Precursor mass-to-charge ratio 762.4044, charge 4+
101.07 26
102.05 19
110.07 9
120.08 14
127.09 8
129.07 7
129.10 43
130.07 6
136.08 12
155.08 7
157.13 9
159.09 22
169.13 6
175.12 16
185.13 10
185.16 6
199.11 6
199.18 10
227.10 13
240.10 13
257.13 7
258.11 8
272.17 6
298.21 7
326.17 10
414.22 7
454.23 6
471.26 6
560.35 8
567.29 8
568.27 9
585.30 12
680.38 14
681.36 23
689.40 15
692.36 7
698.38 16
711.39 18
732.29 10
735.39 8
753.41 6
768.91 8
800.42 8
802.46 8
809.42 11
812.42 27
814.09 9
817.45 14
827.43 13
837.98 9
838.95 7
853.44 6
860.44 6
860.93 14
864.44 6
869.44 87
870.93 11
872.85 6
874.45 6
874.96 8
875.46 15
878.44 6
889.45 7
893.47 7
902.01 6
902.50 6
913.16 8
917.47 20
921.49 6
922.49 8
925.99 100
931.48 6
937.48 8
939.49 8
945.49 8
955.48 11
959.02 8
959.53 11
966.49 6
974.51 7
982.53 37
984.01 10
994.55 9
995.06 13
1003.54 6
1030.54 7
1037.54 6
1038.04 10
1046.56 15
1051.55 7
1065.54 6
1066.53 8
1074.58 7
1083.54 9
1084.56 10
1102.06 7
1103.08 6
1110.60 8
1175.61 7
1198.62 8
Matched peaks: 925.99 = y15^2+, 869.44 = y14^2+, 982.53 = y16^2+, 812.42 = y13^2+, 101.07 = a1, 681.36 = b6-17, 917.47 = y15-17^2+, 102.05 = imm. E, 711.39 = y11^2+, 698.38 = b6, 175.12 = y1, 1046.56 = y17^2+, 120.08 = imm. F, 860.93 = y14-17^2+, 680.38 = b6-18, 240.10 = EQ-18 internal, 827.43 = b7, 585.30 = b5, 955.48 = b8, 809.42 = b7-18, 1038.04 = y17-17^2+, 326.17 = b3-17, 1083.54 = b9, 568.27 = b5-17, 258.11 = EQ internal, 937.48 = b8-18, 768.91 = y12^2+, 1110.60 = y18^2+, 567.29 = b5-18, 1066.53 = b9-17, 1102.06 = y18-17^2+, 257.13 = QQ internal, 1037.54 = y17-18^2+, 860.44 = y14-18^2+, 471.26 = b4, 1065.54 = b9-18, 454.23 = b4-17
Proposed sequence: QTIQNIEQQIINSDTEFTKIELERR
Probability correct: 99%
Modifications: none
Calculated monoisotopic mass: 3045.5731 Da
Bonds covered: 12 of 24
Protein match: Rad50/SbcC-type AAA domain-containing protein (Amuc_0328, B2UMW2)
Residues: 416-440
Protein's organism: Akkermansia muciniphila
Neutral mass: 3045.588 Da
Order taken from the database: Q1-Q4, T15-R24

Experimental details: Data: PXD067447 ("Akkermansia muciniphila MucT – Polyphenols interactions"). Source organism: Akkermansia muciniphila ATCC BAA-835. The proteins had been digested by trypsin. The spectra come from Orbitrap Exploris 480, and fragmentation was by HCD.